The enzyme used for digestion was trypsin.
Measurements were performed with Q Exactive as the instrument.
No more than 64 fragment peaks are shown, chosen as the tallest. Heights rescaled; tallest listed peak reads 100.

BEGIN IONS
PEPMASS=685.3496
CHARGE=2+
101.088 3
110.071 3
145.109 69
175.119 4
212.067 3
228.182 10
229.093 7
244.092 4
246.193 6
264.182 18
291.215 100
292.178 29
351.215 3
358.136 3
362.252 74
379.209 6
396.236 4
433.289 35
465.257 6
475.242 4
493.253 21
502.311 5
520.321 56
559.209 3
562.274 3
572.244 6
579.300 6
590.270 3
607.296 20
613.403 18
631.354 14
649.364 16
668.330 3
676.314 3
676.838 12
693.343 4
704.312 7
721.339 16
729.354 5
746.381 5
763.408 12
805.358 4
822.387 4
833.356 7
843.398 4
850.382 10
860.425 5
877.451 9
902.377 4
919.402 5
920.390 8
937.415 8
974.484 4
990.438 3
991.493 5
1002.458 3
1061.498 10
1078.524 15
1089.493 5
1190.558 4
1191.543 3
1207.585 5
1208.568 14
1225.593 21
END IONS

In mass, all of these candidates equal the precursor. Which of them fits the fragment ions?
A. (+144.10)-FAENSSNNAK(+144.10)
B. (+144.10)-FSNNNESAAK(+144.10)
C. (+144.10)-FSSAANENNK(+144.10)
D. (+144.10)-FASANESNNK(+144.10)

B, sequence (+144.10)-FSNNNESAAK(+144.10).

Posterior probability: 0.99
Interpreted peaks:
- 291.215: y1
- 362.252: y2
- 145.109: whole tag
- 520.321: y4
- 433.289: y3
- 292.178: b1
- 493.253: b3
- 607.296: b4
- 264.182: a1
- 649.364: y5
- 721.339: b5
- 1078.524: y9
- 631.354: y5-18
- 676.838: parent-17^2+
- 763.408: y6
- 850.382: b6
- 877.451: y7
- 937.415: b7
- 920.390: b7-17
- 229.093: internal NN
- 704.312: b5-17
- 833.356: b6-17
- 465.257: a3
- 379.209: b2
- 579.300: a4
- 919.402: b7-18
- 502.311: y4-18
- 746.381: y6-17
- 991.493: y8
- 860.425: y7-17
- 822.387: a6
- 693.343: a5
- 475.242: b3-18
- 244.092: internal NE
- 358.136: internal NNE
- 351.215: a2
- 590.270: b4-17
- 990.438: b8-18